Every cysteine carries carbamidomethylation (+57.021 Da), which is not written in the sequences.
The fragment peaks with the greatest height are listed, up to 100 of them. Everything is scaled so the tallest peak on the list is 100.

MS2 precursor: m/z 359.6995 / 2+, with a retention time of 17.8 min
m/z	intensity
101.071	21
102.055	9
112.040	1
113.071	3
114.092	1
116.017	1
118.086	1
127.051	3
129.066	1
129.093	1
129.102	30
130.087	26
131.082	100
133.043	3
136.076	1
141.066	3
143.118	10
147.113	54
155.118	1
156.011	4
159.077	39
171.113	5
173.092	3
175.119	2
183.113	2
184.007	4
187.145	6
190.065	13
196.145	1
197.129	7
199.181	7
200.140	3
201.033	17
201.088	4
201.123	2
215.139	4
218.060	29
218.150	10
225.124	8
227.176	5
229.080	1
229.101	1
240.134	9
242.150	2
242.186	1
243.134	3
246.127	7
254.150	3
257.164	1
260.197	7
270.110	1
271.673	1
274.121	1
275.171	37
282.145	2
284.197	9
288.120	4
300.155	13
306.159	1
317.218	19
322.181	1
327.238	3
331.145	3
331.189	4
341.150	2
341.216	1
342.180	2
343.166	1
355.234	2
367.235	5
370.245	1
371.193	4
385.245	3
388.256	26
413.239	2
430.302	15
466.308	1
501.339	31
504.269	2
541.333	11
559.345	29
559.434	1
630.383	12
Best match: GCLLGAK [0.99]
Modified residues: only the fixed ones
Chemical formula: C30H55N9O9S
Backbone bonds with an ion: 6 of 6
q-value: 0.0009
Neutral mass: 717.384 Da
Order not fixed by the main ion series: none
Marked peaks: y1-H2O = 129.102; y1-NH3 = 130.087; Imm-C(cam) = 133.043; y1 = 147.113; a2 = 190.065; y2-H2O = 200.140; y2-NH3 = 201.123; b2 = 218.060; y2 = 218.150; int(LGA) = 242.150; y3 = 275.171; int(LLG) = 284.197; b3 = 331.145; y6++ = 331.189; int(LLGA) = 355.234; y4-H2O = 370.245; y4 = 388.256; y5 = 501.339

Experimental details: The enzyme used for digestion was trypsin. Recorded with HCD fragmentation (instrument: Q Exactive HF).